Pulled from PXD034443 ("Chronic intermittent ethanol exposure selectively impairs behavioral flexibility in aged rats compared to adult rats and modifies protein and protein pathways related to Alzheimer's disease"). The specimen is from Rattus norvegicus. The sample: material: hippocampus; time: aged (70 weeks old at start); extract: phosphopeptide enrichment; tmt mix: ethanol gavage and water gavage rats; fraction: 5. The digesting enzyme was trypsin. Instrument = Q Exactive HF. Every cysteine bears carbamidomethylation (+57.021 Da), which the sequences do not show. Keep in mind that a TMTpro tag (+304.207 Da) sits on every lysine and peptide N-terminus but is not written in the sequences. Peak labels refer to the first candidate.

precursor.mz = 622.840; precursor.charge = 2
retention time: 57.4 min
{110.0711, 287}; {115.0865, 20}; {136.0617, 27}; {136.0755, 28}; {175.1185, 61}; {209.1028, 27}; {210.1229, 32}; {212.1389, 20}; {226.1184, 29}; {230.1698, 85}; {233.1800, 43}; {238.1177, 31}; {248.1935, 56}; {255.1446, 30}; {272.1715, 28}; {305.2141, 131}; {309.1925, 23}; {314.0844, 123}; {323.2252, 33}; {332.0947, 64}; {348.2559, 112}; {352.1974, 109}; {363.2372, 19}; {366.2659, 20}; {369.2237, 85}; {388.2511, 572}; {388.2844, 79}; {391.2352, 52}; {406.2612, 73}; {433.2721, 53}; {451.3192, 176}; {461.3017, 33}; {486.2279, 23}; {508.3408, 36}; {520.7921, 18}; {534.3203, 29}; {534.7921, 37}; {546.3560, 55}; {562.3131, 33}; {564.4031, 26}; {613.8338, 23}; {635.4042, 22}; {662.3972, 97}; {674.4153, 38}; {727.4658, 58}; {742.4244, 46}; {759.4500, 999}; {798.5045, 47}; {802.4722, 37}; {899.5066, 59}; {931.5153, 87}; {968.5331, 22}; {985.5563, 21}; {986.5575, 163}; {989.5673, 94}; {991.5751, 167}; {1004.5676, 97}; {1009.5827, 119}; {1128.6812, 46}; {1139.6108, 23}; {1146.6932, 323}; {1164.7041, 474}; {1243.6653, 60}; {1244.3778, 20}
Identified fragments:
175.1185  y1
272.1715  y2
369.2237  y3
662.3972  y6
759.4500  y7
486.2279  b1
255.1446  y2-NH3
352.1974  y3-NH3
742.4244  y7-NH3
613.8338  precursor-H2O^2
391.2352  int. PPPV
305.2141  intact tag
Peptide: T(+79.97)PPPVPPR, confident, 99%
Mods: phosphorylation on T1
Calculated monoisotopic mass: 1243.6651 Da
Backbone bonds with an ion: 5 of 7
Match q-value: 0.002
Order taken from the database: P3-V5